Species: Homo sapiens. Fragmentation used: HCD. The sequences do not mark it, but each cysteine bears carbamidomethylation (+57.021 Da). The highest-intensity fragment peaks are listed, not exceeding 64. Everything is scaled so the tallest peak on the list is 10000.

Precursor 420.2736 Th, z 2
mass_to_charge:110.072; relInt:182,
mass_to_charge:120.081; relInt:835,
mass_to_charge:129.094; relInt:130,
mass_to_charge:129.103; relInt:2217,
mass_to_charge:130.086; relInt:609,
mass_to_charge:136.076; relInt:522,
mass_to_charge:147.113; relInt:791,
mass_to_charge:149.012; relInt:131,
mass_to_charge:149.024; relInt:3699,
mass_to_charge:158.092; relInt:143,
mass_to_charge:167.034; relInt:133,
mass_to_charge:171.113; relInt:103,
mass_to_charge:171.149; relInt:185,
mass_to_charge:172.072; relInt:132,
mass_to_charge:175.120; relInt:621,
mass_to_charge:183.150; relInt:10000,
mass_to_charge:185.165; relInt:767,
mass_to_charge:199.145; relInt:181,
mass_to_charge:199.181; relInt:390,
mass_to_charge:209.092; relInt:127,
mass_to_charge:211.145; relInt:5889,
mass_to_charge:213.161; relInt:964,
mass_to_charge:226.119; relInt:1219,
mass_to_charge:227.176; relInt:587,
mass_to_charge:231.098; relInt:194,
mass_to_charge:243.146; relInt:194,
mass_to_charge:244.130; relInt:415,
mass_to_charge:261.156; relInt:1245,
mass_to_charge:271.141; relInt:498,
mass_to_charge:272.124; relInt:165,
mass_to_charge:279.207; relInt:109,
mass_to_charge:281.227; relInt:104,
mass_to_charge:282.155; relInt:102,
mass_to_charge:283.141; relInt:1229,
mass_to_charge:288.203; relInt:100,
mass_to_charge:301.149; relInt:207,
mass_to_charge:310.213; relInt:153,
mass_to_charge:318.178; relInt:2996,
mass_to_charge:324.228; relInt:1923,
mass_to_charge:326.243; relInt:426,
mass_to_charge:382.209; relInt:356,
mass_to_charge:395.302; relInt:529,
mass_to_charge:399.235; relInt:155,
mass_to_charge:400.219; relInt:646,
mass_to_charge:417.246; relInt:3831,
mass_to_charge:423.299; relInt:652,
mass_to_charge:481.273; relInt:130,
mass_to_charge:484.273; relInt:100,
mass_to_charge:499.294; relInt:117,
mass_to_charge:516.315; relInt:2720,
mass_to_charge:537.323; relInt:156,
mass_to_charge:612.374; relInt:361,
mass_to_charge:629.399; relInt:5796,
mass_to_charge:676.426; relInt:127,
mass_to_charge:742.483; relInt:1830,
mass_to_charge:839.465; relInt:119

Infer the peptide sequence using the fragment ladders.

Since the precursor at m/z 420.2736 has charge 2+, its neutral mass is 838.533 Da.

y ions in order from the C-terminus, measured from water plus a proton (19.018):
y1 147.113: +128.095 = K
y2 261.156: +114.043 = N
y3 318.178: +57.022 = G
y4 417.246: +99.068 = V
y5 516.315: +99.069 = V
y6 629.399: +113.084 = L/I
y7 742.483: +113.084 = L/I
From the last y ion to the intact peptide (MH+): 97.06 = P

b series, N-terminal end first, starting from the mass of a proton (1.007):
b2 211.145: +210.138 = possibly L/I + P
b3 324.228: +113.083 = L/I
b4 423.299: +99.071 = V

The matching peptide is PLLVVGNK; 838.528 Da is its calculated mass. These steps cannot tell L from I.

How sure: probable
Fragment annotation:
y1 147.113
y2 261.156
y3 318.178
y4 417.246
y5 516.315
y6 629.399
y7 742.483
b2 211.145
b3 324.228
b4 423.299
y1-H2O 129.103
y1-NH3 130.086
y2-H2O 243.146
y2-NH3 244.130
y3-NH3 301.149
y4-H2O 399.235
y4-NH3 400.219
y5-NH3 499.294
y6-NH3 612.374
a2 183.150
a4 395.302
internal VV-CO 171.149
internal GN 172.072
internal LV-CO 185.165
internal VV 199.145
internal LL-CO 199.181
internal LV 213.161
internal LL 227.176
internal VGN 271.141
internal LLV 326.243